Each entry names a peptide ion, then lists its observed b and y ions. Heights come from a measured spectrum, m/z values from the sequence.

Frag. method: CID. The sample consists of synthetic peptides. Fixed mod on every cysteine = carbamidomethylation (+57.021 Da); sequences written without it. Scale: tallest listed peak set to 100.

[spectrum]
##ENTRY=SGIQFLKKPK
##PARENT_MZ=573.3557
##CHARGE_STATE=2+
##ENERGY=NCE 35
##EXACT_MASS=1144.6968
m/z (Th) & rel_int & label \\
244.166 & 54 & y_2 \\
258.145 & 17 & b_3 \\
307.223 & 1 & y_5++ \\
372.261 & 59 & y_3 \\
380.758 & 1 & y_6++ \\
386.203 & 11 & b_4 \\
444.787 & 22 & y_7++ \\
451.777 & 3 & b_8++ \\
500.303 & 42 & b_9++ \\
500.355 & 42 & y_4 \\
501.329 & 32 & y_8++ \\
529.840 & 12 & y_9++ \\
533.272 & 30 & b_5 \\
613.440 & 37 & y_5 \\
646.356 & 52 & b_6 \\
760.508 & 69 & y_6 \\
774.451 & 22 & b_7 \\
888.567 & 30 & y_7 \\
902.546 & 100 & b_8 \\
999.599 & 9 & b_9 \\
1001.651 & 1 & y_8 \\
1058.672 & 1 & y_9 \\

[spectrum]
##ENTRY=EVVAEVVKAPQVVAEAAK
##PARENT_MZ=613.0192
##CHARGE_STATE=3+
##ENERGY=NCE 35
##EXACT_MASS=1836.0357
m/z (Th) & rel_int & label \\
218.150 & 1 & y_2 \\
229.118 & 7 & b_2 \\
245.137 & 1 & y_5++ \\
289.187 & 1 & y_3 \\
294.671 & 1 & y_6++ \\
328.187 & 4 & b_3 \\
344.205 & 2 & y_7++ \\
399.224 & 7 & b_4 \\
408.235 & 1 & y_8++ \\
418.230 & 5 & y_4 \\
456.761 & 62 & y_9++ \\
463.271 & 1 & b_9++ \\
489.267 & 12 & y_5 \\
492.280 & 13 & y_10++ \\
511.798 & 4 & b_10++ \\
528.266 & 8 & b_5 \\
556.327 & 39 & y_11++ \\
575.827 & 4 & b_11++ \\
588.335 & 16 & y_6 \\
605.861 & 70 & y_12++ \\
625.361 & 2 & b_12++ \\
627.335 & 7 & b_6 \\
655.396 & 100 & y_13++ \\
674.895 & 2 & b_13++ \\
687.404 & 13 & y_7 \\
710.414 & 2 & b_14++ \\
719.917 & 61 & y_14++ \\
726.403 & 5 & b_7 \\
755.435 & 63 & y_15++ \\
774.935 & 1 & b_15++ \\
804.970 & 46 & y_16++ \\
810.454 & 1 & b_16++ \\
815.462 & 3 & y_8 \\
845.972 & 2 & b_17++ \\
854.498 & 1 & b_8 \\
854.504 & 1 & y_17++ \\
912.515 & 4 & y_9 \\
925.535 & 7 & b_9 \\
983.552 & 2 & y_10 \\
1022.588 & 1 & b_10 \\
1150.647 & 1 & b_11 \\
1249.715 & 1 & b_12 \\

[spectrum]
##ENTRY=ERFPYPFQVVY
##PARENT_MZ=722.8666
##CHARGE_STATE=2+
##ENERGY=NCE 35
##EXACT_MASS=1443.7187
m/z (Th) & rel_int & label \\
281.150 & 6 & y_2 \\
286.151 & 1 & b_2 \\
380.218 & 1 & y_3 \\
433.219 & 2 & b_3 \\
469.232 & 1 & b_7++ \\
508.277 & 1 & y_4 \\
530.272 & 1 & b_4 \\
533.261 & 5 & b_8++ \\
582.795 & 71 & b_9++ \\
632.330 & 100 & b_10++ \\
655.345 & 1 & y_5 \\
658.345 & 1 & y_10++ \\
693.336 & 22 & b_5 \\
752.398 & 15 & y_6 \\
790.388 & 1 & b_6 \\
915.461 & 1 & y_7 \\
937.457 & 3 & b_7 \\
1012.514 & 2 & y_8 \\
1065.515 & 6 & b_8 \\
1159.582 & 2 & y_9 \\
1164.584 & 16 & b_9 \\
1263.652 & 2 & b_10 \\
1315.683 & 1 & y_10 \\